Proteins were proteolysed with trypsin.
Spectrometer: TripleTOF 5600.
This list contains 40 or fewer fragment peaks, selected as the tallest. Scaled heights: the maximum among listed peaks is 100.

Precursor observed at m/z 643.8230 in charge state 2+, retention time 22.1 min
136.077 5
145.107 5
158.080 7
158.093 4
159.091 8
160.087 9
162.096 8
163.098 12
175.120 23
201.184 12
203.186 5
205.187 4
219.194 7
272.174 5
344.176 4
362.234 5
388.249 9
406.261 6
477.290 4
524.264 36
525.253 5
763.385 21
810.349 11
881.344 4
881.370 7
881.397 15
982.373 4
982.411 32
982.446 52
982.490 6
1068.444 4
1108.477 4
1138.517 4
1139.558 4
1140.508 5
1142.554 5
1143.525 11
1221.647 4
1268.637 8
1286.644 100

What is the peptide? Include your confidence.
#1 (itraq8)-TAGGGDYWR | 0.99

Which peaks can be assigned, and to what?
y1 175.120
y3 524.264
y7 810.349
y8 881.397
b1 406.261
b2 477.290
b6 763.385
y1-NH3 158.093
y2-NH3 344.176
prec 1286.644
immonium Y 136.077
immonium W 159.091

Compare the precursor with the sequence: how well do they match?
We calculate m/z 643.8252, so the error is -3.4 ppm.

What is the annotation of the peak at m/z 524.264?
The identity of the m/z 524.264 peak is y3: the last 3 residues (YWR), charge 1+.